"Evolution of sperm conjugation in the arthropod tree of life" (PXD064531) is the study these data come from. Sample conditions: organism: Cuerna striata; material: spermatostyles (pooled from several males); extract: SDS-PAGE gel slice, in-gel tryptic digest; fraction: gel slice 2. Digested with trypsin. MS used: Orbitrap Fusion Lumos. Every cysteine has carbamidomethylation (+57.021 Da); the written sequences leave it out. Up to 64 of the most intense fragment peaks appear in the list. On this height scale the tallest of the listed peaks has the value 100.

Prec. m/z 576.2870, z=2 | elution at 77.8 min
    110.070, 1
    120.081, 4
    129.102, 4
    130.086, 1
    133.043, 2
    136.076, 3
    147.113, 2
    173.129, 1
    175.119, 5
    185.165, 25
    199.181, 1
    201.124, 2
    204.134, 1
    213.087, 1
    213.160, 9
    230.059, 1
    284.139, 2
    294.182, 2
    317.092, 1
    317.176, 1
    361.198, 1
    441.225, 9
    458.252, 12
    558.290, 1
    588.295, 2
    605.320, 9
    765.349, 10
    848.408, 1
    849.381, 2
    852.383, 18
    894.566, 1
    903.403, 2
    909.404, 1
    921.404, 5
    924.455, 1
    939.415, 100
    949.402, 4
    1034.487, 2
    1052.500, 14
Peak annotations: 120.081 (imm(F)); 133.043 (imm(C(cam))); 173.129 (internal-LS-CO); 175.119 (y1); 185.165 (a2); 201.124 (internal-LS); 213.160 (b2); 284.139 (internal-PW); 361.198 (y2); 441.225 (y3-NH3); 458.252 (y3); 588.295 (y4-NH3); 605.320 (y4); 765.349 (y5); 852.383 (y6); 921.404 (y7-H2O); 939.415 (y7); 1034.487 (y8-H2O); 1052.500 (y8)
What it could be:
1. VLSSCFPWR | near certain
Modified residues: only the fixed ones; Elemental formula: C53H78N14O13S; Mass error: +0.1 ppm; Bond coverage: 8 of 8; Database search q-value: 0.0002